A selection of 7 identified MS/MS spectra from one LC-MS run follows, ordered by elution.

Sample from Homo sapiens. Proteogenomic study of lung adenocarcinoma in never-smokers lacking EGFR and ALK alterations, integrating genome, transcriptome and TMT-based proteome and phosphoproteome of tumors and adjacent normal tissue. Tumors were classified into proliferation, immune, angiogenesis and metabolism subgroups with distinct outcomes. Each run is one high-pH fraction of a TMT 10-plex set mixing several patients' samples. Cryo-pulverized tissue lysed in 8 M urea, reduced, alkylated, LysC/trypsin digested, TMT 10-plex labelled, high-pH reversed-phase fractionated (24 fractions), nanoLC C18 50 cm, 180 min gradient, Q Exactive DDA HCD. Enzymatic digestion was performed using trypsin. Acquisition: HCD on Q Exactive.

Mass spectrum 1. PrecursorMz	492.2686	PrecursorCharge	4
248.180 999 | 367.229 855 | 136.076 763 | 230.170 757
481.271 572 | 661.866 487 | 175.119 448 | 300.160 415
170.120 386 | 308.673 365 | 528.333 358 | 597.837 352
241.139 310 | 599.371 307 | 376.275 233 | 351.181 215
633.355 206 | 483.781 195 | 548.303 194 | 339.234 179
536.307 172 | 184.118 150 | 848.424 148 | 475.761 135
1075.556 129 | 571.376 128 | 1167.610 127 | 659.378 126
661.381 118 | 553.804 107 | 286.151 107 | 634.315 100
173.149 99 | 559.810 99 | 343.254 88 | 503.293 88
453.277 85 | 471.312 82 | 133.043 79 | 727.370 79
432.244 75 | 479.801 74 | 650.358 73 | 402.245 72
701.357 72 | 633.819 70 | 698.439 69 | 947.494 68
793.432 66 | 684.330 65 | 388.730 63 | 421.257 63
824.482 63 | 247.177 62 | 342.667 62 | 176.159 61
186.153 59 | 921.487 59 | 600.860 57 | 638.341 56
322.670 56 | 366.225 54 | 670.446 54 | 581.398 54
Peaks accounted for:
intact tag	230.170
y1	175.119
b3	528.333
b4	599.371
y9++	475.761
a4	571.376
y11++	553.804
y12++ iso1	634.315
b1	343.254
b2	471.312
Imm-C(cam)	133.043
y8++	432.244
y12++	633.819
b5	698.439
y7++	388.730
a5	670.446
Shortlist:
1) [+229.1629]-LQGAVC[+57.0215]GVSSGPPPPRR via the M+2 peak 90%
Calculated mass: 1963.0625 Da; Explained intensity: 24%; Protein: C-type mannose receptor 2 (MRC2, Q9UBG0)

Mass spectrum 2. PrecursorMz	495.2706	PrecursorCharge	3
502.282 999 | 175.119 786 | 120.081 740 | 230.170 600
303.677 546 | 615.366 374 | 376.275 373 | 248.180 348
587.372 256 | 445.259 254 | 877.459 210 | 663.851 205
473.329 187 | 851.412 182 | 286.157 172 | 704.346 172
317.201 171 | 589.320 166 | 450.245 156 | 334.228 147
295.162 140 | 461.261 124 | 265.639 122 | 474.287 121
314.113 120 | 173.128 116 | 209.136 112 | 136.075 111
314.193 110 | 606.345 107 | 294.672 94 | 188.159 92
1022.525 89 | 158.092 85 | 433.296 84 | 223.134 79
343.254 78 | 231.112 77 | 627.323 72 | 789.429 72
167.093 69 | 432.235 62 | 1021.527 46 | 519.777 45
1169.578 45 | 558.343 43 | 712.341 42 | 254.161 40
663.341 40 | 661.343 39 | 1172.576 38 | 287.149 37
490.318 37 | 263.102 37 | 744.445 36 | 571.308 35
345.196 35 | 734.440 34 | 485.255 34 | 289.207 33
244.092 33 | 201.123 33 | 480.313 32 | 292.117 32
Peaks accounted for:
b3	502.282
y1	175.119
Imm-F	120.081
intact tag	230.170
y4++	303.677
b4	615.366
a4	587.372
b2	445.259
b6	877.459
y6-NH3	851.412
y5-NH3	704.346
b1	317.201
y4-NH3	589.320
y4-NH3++	295.162
y3-NH3	461.261
a3	474.287
y2-NH3	314.193
y4	606.345
y8-NH3 iso1	1022.525
y1-NH3	158.092
internal QFR	432.235
y8-NH3	1021.527
y8++	519.777
internal FD	263.102
b3-NH3	485.255
a1	289.207
internal DQ	244.092
Shortlist:
1) [+229.1629]-SQGLFDQFRR via the M+1 peak 99%
Calculated mass: 1481.7942 Da; Explained intensity: 65%; Protein: Biorientation of chromosomes in cell division protein 1-like 1 (BOD1L1, Q8NFC6)

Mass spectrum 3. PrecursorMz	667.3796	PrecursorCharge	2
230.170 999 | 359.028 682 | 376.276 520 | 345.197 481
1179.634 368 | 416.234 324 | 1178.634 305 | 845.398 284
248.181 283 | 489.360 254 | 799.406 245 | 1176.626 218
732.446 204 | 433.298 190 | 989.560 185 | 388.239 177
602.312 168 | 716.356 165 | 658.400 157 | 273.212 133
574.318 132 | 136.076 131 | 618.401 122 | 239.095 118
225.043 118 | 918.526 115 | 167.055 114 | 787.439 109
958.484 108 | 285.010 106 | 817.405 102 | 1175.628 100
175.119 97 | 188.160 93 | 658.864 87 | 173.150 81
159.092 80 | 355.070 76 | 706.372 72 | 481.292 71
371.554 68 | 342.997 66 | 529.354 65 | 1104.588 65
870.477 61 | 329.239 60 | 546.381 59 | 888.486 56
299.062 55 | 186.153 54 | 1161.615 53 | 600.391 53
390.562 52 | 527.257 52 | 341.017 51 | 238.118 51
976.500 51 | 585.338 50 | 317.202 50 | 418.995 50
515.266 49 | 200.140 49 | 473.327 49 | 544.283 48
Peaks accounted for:
intact tag	230.170
y1	376.276
b1	345.197
b2	416.234
b5	845.398
y2	489.360
y4	732.446
y6	989.560
a2	388.239
b3	602.312
b4	716.356
a3	574.318
y3	618.401
y5	918.526
b6	958.484
a5	817.405
parent-NH3++	658.864
Imm-W	159.092
y3-H2O	600.391
a1	317.202
Shortlist:
1) [+229.1629]-DAWNELK[+229.1629] 99%
Calculated mass: 1332.7443 Da; Precursor error: +0.2 ppm; Explained intensity: 48%; Protein: Acyl-CoA-binding protein (DBI, P07108); Termini: one end was not made by the enzyme

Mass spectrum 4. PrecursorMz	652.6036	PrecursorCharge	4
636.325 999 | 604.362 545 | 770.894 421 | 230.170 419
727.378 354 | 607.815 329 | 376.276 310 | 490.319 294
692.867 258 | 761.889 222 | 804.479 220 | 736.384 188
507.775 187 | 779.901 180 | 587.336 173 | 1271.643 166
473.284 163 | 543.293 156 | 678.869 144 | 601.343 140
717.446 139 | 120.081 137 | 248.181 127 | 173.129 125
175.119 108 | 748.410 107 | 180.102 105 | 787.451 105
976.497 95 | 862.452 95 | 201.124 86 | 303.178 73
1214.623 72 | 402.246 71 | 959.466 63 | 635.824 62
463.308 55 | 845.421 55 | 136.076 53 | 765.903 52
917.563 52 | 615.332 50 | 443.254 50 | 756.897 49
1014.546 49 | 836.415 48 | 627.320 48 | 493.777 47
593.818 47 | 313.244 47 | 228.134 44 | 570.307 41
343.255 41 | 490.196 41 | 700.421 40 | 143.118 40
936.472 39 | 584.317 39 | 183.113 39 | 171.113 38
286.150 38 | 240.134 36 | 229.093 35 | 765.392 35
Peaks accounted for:
b9++	636.325
y3	604.362
b12-H2O++	770.894
intact tag	230.170
b11-H2O++	727.378
b8++	607.815
y1	376.276
y2	490.319
b10++	692.867
y5	804.479
b11++	736.384
b6++	507.775
b12++	779.901
y3-NH3	587.336
b9	1271.643
b7++	543.293
y4	717.446
internal IS-CO	173.129
y5-NH3	787.451
internal IS	201.124
b8	1214.623
b13++	845.421
y6	917.563
b5++	443.254
b6	1014.546
b13-H2O++	836.415
b9-H2O++	627.320
internal LN	228.134
y4-NH3	700.421
internal GI-CO	143.118
b15-H2O++	936.472
internal IS-H2O	183.113
internal GI	171.113
internal NN	229.093
Shortlist:
1) [+229.1629]-RIQEEEAEGISSMLSLNNK[+229.1629] via the M+1 peak 99%
Calculated mass: 2605.3787 Da; Explained intensity: 73%; Protein: Inositol 1,4,5-trisphosphate-gated calcium channel ITPR3 (ITPR3, Q14573)

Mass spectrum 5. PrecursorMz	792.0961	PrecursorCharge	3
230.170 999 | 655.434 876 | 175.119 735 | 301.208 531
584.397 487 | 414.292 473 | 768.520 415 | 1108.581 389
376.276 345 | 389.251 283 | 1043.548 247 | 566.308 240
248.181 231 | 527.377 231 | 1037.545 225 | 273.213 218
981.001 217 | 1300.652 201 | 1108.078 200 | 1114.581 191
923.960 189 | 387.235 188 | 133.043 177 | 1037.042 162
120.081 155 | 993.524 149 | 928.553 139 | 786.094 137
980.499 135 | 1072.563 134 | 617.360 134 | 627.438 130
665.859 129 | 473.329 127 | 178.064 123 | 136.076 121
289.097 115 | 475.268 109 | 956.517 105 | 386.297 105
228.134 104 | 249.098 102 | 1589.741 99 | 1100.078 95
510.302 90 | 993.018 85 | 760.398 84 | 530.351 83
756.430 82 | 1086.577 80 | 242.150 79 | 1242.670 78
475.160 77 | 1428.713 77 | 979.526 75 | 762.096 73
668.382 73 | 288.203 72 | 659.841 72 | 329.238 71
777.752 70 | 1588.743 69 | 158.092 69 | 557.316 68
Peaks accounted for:
intact tag	230.170
b5	655.434
y1	175.119
b1	301.208
b4	584.397
b2	414.292
b6	768.520
y3	389.251
b18++	1043.548
y10++	566.308
b3	527.377
y19++ iso1	1037.545
a1	273.213
y18++ iso1	981.001
y12-NH3	1300.652
y10-NH3	1114.581
y17++	923.960
y6++	387.235
Imm-C(cam)	133.043
y19++	1037.042
b17++ iso1	993.524
b7	928.553
parent-NH3+++	786.094
y18++	980.499
y5	617.360
a5	627.438
internal C[+57.0215]Q	289.097
y8-NH3	956.517
a2	386.297
y14-NH3 iso1	1589.741
b19++	1100.078
b17++	993.018
y6-NH3	756.430
internal LGA	242.150
b10	1242.670
internal C[+57.0215]QGE	475.160
y13-NH3	1428.713
y2	288.203
y14-NH3	1588.743
y1-NH3	158.092
Shortlist:
1) [+229.1629]-ALLGALC[+57.0215]QGEASAERVETLR via the M+1 peak 99%
Calculated mass: 2372.2685 Da; Explained intensity: 75%; Protein: tRNA (guanosine(18)-2'-O)-methyltransferase TARBP1 (TARBP1, Q13395)

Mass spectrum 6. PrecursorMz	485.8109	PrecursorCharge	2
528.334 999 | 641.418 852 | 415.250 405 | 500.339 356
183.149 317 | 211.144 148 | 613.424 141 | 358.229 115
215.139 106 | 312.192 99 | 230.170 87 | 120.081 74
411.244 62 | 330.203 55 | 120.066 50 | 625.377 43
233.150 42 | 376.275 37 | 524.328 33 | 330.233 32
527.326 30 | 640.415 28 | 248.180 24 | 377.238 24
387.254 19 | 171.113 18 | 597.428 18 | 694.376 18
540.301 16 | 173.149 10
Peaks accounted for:
b3	528.334
b4	641.418
b2	415.250
a3	500.339
internal LP-CO	183.149
internal LP	211.144
a4	613.424
b1	358.229
y2-H2O	215.139
y3-H2O	312.192
intact tag	230.170
y3	330.203
y1	120.066
y2	233.150
a1	330.233
a2	387.254
internal GL	171.113
Shortlist:
1) [+229.1629]-QGLLPLT 99%
Calculated mass: 969.6062 Da; Precursor error: +1.1 ppm; Explained intensity: 90%; Termini: one end was not made by the enzyme

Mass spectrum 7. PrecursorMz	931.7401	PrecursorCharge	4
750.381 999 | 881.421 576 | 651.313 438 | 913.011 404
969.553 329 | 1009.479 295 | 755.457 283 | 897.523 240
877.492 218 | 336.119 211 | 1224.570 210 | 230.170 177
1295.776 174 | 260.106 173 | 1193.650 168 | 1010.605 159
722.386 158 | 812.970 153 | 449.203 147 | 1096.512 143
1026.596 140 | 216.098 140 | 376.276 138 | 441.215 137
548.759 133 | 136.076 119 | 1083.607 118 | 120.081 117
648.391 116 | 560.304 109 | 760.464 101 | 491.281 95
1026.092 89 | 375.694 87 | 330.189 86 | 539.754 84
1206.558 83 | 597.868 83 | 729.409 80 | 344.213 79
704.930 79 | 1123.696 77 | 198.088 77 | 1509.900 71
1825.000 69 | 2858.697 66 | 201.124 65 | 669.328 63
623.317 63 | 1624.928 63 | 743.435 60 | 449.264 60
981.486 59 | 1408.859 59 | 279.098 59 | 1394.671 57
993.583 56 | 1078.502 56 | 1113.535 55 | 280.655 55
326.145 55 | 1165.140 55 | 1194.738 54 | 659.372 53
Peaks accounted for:
b4	750.381
b5	881.421
b3	651.313
y14++	913.011
y15++	969.553
b6	1009.479
y11++	755.457
y5	897.523
y13++	877.492
internal GYD	336.119
b8	1224.570
intact tag	230.170
y9	1295.776
internal C[+57.0215]V	260.106
y19++	1193.650
y6	1010.605
a4	722.386
y12++	812.970
internal IGYD	449.203
b7	1096.512
y16++ iso1	1026.596
internal QS	216.098
y1	376.276
Imm-Y	136.076
y17++	1083.607
Imm-F	120.081
y9++	648.391
y4	760.464
b2	491.281
y16++	1026.092
b8-H2O	1206.558
y8++	597.868
b1	344.213
y10++	704.930
y7	1123.696
internal QS-H2O	198.088
y11	1509.900
y14	1825.000
a3	623.317
y12	1624.928
y4-NH3	743.435
y5++	449.264
a6	981.486
y10	1408.859
internal YD	279.098
b10	1394.671
y6-NH3	993.583
b7-H2O	1078.502
y18++	1165.140
y8	1194.738
Shortlist:
1) [+229.1629]-NFC[+57.0215]VMQSQIGYDILAEDTITALLHNNRK[+229.1629] via the M+1 peak 99%
Calculated mass: 3721.9326 Da; Explained intensity: 88%; Protein: Inositol 1,4,5-trisphosphate-gated calcium channel ITPR2 (ITPR2, Q14571)